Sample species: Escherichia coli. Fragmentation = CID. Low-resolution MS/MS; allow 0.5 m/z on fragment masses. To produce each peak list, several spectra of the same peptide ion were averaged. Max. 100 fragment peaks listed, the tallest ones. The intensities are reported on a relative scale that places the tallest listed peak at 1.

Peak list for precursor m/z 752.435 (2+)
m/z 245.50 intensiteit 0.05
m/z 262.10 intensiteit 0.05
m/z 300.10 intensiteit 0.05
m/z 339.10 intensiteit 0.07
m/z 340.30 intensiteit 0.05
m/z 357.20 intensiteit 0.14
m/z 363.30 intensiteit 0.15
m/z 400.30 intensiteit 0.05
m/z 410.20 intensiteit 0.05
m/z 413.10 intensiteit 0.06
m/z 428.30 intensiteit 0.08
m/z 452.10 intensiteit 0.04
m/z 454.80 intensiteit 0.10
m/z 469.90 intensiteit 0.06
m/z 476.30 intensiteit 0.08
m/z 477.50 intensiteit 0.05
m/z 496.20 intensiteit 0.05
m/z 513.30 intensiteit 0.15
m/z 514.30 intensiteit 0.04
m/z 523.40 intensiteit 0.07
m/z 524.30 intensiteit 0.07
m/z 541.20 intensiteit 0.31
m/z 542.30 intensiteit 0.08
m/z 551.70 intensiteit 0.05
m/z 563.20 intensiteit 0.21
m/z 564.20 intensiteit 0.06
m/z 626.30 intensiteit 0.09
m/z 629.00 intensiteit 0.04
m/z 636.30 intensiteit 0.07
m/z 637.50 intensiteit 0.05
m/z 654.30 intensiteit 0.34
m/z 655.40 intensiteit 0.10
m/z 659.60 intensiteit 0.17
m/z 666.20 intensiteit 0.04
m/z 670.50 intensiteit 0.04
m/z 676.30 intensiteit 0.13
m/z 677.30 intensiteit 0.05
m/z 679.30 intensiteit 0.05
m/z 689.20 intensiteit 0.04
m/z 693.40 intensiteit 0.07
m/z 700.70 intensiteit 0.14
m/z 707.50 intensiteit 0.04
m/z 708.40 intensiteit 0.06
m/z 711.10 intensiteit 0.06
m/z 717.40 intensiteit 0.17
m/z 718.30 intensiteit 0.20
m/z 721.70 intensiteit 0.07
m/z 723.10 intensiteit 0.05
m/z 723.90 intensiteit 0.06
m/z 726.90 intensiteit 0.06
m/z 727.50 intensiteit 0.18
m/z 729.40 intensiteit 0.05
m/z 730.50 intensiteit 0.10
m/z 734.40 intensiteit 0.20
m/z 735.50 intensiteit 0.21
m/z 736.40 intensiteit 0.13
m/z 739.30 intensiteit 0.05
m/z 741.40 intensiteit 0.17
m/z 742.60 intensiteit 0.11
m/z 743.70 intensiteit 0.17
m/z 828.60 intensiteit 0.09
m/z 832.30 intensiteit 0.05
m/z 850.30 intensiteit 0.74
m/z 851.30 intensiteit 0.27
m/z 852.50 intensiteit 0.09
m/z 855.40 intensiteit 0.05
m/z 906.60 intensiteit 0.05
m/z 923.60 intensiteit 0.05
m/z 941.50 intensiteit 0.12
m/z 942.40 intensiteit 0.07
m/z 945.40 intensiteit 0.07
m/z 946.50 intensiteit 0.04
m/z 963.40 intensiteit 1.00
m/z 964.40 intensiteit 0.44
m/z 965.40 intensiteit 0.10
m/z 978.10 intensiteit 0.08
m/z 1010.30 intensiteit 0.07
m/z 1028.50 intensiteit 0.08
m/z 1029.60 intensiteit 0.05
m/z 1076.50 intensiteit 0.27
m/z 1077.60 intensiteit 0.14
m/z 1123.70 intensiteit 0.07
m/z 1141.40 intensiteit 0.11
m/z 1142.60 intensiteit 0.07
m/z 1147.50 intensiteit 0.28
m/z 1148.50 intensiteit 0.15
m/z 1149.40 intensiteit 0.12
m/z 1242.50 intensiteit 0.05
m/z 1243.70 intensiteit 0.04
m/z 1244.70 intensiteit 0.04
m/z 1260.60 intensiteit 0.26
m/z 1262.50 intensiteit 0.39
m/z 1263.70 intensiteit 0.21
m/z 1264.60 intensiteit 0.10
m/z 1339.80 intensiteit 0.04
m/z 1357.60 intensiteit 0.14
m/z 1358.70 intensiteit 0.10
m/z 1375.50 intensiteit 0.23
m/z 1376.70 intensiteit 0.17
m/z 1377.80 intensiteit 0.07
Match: KIDAIISSLSITDK
Confidence: 99%
Lower-ranked matches: nothing close
Elemental formula: C66H118N16O23 | Calculated mass: 1502.8556 Da | Intensity explained: 59% | Bonds covered: 12 of 13 | Protein match: Lysine/arginine/ornithine-binding periplasmic protein (argT, P09551) | Species: Escherichia coli | Residues the ladder does not order: I11-T12
Marked peaks:
m/z 963.40: y9+
m/z 850.30: y8+
m/z 964.40: y9+ M+1
m/z 1262.50: y12+
m/z 654.30: b6+
m/z 541.20: b5+
m/z 1147.50: y11+
m/z 851.30: y8+ M+1
m/z 1076.50: y10+
m/z 1375.50: y13+
m/z 1263.70: y12+ M+1
m/z 563.20: y5+
m/z 1376.70: y13+ M+1
m/z 741.40: b7+
m/z 513.30: a5+
m/z 1148.50: y11+ M+1
m/z 1077.60: y10+ M+1
m/z 357.20: b3+
m/z 1357.60: b13+
m/z 676.30: y6+
m/z 941.50: b9+
m/z 742.60: b7+ M+1
m/z 655.40: b6+ M+1
m/z 1358.70: b13+ M+1
m/z 626.30: a6+
m/z 1028.50: b10+
m/z 542.30: b5+ M+1
m/z 524.30: b5-NH3+
m/z 942.40: b9+ M+1
m/z 636.30: b6-H2O+
m/z 339.10: b3-H2O+
m/z 945.40: y9-H2O+
m/z 564.20: y5+ M+1
m/z 262.10: y2+
m/z 1242.50: b12+
m/z 677.30: y6+ M+1
m/z 1029.60: b10+ M+1
m/z 410.20: b4-H2O+
m/z 832.30: y8-H2O+
m/z 946.50: y9-H2O+ M+1
m/z 1243.70: b12+ M+1